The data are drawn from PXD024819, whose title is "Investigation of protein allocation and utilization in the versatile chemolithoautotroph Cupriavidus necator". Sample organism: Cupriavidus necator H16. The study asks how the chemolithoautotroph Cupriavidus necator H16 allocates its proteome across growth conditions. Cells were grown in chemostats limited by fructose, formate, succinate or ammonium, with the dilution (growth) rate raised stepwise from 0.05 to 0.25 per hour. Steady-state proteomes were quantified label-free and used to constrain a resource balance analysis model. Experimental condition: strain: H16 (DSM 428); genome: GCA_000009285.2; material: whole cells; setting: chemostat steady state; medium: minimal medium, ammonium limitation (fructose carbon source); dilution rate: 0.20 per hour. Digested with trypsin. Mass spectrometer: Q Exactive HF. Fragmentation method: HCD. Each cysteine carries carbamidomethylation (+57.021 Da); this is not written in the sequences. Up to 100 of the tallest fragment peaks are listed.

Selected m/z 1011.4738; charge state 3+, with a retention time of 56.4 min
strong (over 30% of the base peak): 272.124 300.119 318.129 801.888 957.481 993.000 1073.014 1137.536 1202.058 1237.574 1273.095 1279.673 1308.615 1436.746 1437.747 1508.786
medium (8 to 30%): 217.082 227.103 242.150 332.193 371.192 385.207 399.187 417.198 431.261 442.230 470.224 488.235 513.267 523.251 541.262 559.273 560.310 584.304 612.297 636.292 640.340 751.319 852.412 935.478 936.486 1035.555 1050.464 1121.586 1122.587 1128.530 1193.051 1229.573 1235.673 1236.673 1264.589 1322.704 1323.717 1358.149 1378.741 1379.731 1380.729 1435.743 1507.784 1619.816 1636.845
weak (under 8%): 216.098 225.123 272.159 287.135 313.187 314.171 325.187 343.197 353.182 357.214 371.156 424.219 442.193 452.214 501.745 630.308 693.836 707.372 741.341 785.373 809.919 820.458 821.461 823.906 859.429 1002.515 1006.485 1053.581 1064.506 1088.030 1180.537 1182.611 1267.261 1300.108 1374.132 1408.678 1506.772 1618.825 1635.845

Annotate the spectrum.
y5 636.292
y6 751.319
y9 1050.464
y14^2+ 801.888
y15^2+ 852.412
y17^2+ 957.481
y18^2+ 993.000
y19^2+ 1073.014
y20^2+ 1137.536
y21^2+ 1202.058
y22^2+ 1237.574
y23^2+ 1273.095
y24^2+ 1308.615
y25^2+ 1358.149
y26^2+ 1408.678
b2 217.082
b3 318.129
b4 417.198
b5 488.235
b6 559.273
b7 630.308
y19-NH3^2+ 1064.506
y20-H2O^2+ 1128.530
y21-H2O^2+ 1193.051
y23-NH3^2+ 1264.589
y24-NH3^2+ 1300.108
b3-H2O 300.119
b4-H2O 399.187
b5-H2O 470.224
b6-H2O 541.262
b7-H2O 612.297
b8-H2O 741.341
internal VAA 242.150
internal TVA 272.159
internal VAAA 313.187
internal TVAA 343.197

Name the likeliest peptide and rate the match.
SETVAAAEECAPLTPALRDALDDFCGPR 99%
Further peaks fit a co-eluting peptide: AAELQAGGSLSVDLFEVGQK/2 at m/z 1010.02, with b3 272.124, y3 332.193, b4 385.207, y4 431.261, b5 513.267, b6 584.304, y6 707.372, y7 820.458, y8 935.478, y10 1121.586, y14 1435.743, y15 1506.772